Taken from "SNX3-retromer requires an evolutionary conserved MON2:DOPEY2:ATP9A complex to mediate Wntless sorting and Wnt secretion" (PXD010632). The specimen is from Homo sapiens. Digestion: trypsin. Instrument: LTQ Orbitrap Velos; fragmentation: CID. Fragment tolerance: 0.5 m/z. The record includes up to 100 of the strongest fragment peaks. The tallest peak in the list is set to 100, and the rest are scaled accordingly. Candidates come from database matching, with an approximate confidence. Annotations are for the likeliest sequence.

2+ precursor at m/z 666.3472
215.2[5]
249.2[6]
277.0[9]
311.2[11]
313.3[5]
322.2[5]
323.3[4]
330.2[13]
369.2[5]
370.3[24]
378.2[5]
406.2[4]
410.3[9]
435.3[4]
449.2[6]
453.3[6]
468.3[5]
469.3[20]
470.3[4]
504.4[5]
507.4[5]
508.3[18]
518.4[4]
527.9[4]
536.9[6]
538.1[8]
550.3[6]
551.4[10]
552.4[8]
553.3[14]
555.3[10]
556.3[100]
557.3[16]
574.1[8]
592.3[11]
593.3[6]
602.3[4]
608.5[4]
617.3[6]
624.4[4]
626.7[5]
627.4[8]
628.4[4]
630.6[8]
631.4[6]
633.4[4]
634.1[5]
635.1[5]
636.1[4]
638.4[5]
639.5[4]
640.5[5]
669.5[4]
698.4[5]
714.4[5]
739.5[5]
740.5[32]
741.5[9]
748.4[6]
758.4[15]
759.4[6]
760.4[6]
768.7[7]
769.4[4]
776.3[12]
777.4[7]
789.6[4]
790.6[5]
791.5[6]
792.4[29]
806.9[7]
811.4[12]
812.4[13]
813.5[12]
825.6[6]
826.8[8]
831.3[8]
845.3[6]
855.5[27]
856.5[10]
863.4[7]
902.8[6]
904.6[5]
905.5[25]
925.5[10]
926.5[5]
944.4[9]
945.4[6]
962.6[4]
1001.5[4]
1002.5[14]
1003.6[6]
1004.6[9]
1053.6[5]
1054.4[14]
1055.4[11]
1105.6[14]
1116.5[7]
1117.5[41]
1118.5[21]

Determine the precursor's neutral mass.
By the relation M = (m/z − 1.00728) × 2, M is 1330.680 Da.

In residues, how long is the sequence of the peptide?
12 residues long.

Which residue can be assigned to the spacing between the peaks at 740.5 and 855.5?
The residue mass of aspartate (D) is 115.0, which matches the gap of 115.0.

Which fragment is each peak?
313.3 is y2+, 370.3 is y3+, 469.3 is y4+, 556.3 is y5+, 669.5 is y6+, 740.5 is y7+, 855.5 is y8+, 1002.5 is y9+, 1117.5 is y10+, 215.2 is b2+, 330.2 is b3+, 592.3 is b5+, 776.3 is b7+, 863.4 is b8+, 962.6 is b9+, 758.4 is b7-H2O+, 944.4 is b9-H2O+, 1001.5 is b10-H2O+, 449.2 is a4+, 748.4 is a7+, 470.3 is y4+ iso1, 557.3 is y5+ iso1, 741.5 is y7+ iso1, 759.4 is b7-H2O+ iso1, 777.4 is b7+ iso1, 856.5 is y8+ iso1, 945.4 is b9-H2O+ iso1, 1003.6 is y9+ iso1, 1118.5 is y10+ iso1

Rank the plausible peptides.
TLDFDALSVGQR[+10.0083]
Assignment confidence: confident